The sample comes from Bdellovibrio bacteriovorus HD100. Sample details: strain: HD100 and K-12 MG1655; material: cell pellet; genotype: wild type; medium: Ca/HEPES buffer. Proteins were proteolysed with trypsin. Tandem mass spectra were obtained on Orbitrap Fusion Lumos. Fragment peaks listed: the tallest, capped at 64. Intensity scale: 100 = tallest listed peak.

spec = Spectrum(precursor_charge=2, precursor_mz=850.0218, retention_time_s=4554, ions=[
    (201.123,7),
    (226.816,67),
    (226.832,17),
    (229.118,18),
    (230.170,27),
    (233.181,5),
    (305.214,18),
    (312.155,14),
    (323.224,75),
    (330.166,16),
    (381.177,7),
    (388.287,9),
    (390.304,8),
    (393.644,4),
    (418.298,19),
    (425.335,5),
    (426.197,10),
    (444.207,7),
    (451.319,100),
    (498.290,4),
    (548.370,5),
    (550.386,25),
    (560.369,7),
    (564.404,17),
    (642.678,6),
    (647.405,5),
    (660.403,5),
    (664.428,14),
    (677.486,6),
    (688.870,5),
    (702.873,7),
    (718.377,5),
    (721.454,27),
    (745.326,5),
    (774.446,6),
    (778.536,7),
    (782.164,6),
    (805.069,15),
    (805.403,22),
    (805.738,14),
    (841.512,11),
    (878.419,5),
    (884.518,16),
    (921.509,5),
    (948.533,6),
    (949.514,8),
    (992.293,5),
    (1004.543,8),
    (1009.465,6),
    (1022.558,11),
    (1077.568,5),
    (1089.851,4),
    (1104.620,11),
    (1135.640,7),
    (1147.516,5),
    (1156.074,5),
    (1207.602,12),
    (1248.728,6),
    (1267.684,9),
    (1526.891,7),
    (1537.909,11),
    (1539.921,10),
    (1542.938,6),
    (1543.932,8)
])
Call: [+304.2071]-LQNNFTIIK[+304.2071]
Posterior probability: 0.99
Modified residues: a TMTpro tag on the N-terminus and a TMTpro tag on K9
Molecular formula: C66[13C]14H133N15[15N]4O20
Monoisotopic mass: 1698.0325 Da
Precursor error: -2.1 ppm
Explained intensity: 28%
Backbone bonds with an ion: 7 of 8
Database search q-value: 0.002
Protein match: histidine kinase (Bd3750, Q6MH15)
Location: 56-64
Observed mass: 1698.029 Da
Residues the ladder does not order: Q2-N3
Peak annotations:
451.319  y1
564.404  y2
677.486  y3
778.536  y4
418.298  b1
660.403  b3
774.446  b4
921.509  b5
1022.558  b6
1135.640  b7
1248.728  b8
1004.543  b6-18
390.304  a1
841.512  p-17^2
305.214  cleaved tag